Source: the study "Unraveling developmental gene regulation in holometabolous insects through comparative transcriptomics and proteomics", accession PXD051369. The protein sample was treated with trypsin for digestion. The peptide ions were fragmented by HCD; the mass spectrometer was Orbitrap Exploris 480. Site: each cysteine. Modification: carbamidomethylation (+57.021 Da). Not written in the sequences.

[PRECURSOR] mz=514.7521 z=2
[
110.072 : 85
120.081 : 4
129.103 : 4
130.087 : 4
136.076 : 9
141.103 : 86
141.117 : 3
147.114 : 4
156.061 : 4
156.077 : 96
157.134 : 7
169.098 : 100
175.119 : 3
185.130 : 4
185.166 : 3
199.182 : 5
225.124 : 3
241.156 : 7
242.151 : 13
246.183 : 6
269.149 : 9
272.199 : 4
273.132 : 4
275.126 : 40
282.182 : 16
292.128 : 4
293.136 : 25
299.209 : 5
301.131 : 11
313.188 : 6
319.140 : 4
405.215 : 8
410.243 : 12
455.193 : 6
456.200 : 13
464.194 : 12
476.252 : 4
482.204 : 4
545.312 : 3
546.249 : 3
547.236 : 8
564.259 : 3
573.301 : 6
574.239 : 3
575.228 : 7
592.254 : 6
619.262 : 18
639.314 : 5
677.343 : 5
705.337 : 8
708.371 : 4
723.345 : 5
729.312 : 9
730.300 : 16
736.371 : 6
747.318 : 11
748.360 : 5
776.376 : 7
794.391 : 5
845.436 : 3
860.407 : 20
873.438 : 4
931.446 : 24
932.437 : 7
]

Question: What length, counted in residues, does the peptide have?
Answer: 8 residues in total.

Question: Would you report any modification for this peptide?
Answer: No, none.

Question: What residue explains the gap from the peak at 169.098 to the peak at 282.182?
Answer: With a residue mass of 113.084, leucine or isoleucine (L/I) matches the gap of 113.084.

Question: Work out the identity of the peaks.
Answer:
156.077 → y1
293.136 → y2
456.200 → y3
619.262 → y4
747.318 → y5
860.407 → y6
931.446 → y7
169.098 → b2
282.182 → b3
410.243 → b4
573.301 → b5
736.371 → b6
275.126 → y2-H2O
730.300 → y5-NH3
141.103 → a2
545.312 → a5
708.371 → a6
157.134 → internal AL-CO
185.130 → internal AL
242.151 → internal LQ
292.128 → internal QY
301.131 → internal YH
313.188 → internal ALQ
405.215 → internal LQY
455.193 → internal QYY
464.194 → internal YYH
476.252 → internal ALQY
592.254 → internal QYYH
110.072 → imm. H
136.076 → imm. Y

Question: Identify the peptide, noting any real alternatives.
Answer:
1. PALQYYHH - 0.99

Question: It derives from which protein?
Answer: Putative cuticle protein (BmorCPR98, C0H6U0), residues 241 to 248 (not unique: other genes encoding it, 7).